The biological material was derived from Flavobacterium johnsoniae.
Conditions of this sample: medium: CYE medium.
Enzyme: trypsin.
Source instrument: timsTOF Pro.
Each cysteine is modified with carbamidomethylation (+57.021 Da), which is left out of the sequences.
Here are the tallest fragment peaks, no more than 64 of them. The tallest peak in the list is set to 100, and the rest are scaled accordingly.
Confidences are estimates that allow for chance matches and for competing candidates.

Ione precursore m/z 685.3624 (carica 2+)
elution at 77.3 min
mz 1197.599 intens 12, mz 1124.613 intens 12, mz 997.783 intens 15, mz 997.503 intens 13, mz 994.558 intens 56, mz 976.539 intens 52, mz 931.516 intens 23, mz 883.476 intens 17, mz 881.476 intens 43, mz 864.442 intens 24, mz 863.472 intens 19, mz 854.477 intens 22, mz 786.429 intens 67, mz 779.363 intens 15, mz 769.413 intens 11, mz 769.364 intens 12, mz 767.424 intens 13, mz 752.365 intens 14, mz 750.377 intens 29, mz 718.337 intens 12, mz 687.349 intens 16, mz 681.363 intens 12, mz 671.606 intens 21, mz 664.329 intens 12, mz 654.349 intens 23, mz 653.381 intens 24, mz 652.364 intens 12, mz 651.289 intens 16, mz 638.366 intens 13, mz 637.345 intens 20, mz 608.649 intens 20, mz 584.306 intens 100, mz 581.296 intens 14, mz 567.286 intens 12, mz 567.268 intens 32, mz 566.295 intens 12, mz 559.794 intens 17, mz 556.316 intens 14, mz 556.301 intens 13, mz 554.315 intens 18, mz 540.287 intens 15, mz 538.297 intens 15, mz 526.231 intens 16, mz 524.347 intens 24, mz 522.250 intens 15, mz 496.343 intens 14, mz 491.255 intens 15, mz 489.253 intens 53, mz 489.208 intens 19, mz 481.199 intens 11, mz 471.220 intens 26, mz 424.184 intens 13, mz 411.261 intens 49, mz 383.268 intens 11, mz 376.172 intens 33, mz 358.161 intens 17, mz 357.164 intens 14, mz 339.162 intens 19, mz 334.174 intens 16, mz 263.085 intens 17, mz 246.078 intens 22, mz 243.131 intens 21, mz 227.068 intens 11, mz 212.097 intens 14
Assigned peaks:
263.085  y2
339.162  b3-18
358.161  y3-18
376.172  y3
411.261  internal LPSI
471.220  b4
489.253  y4
524.347  internal PSIIL
566.295  b5-18
584.306  b5
664.329  b6-17
681.363  b6
750.377  b7-18
786.429  y7
863.472  b8-18
864.442  b8-17
881.476  b8
976.539  b9-18
994.558  b9
Possible sequences:
1) LNENLPSIILED [99%]
Calculated monoisotopic mass: 1368.7137 Da; Error: -2.5 ppm; Bond coverage: 6 of 11; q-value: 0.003; Taxon: Flavobacterium johnsoniae; Neutral mass: 1368.710 Da; Peptide ends: one end was not made by the enzyme